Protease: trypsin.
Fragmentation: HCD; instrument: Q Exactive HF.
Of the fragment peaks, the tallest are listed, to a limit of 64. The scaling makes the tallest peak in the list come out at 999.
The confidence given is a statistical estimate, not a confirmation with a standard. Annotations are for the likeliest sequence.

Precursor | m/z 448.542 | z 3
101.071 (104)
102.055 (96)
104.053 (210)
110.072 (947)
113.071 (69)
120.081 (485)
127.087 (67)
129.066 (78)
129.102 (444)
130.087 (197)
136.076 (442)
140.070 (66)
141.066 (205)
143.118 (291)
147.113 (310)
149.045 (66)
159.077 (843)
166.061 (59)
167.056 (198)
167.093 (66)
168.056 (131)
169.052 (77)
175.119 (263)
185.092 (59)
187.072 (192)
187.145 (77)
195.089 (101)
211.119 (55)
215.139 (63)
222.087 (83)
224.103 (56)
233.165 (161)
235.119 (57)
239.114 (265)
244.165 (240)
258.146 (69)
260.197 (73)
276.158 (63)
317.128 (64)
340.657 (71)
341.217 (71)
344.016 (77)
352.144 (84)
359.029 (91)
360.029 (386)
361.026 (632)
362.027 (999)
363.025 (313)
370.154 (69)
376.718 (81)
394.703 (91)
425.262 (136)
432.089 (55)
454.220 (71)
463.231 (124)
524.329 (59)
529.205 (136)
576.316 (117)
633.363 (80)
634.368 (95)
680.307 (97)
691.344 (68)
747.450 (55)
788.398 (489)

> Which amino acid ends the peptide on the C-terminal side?
K (lysine).

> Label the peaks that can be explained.
  101.07 immonium Q
  104.05 immonium M
  110.07 immonium H
  129.10 y_1-18
  130.09 y_1-17
  147.11 y_1
  159.08 a_2
  187.07 b_2
  260.20 y_2
  317.13 int. GMQ
  352.14 int. MTH-18
  370.15 int. MTH
  394.70 y_7^2
  463.23 y_8^2
  529.21 int. PDGMQ
  576.32 y_5
  691.34 y_6
  788.40 y_7

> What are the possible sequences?
DAMTHPDGMQIK - 99%

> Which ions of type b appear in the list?
b2.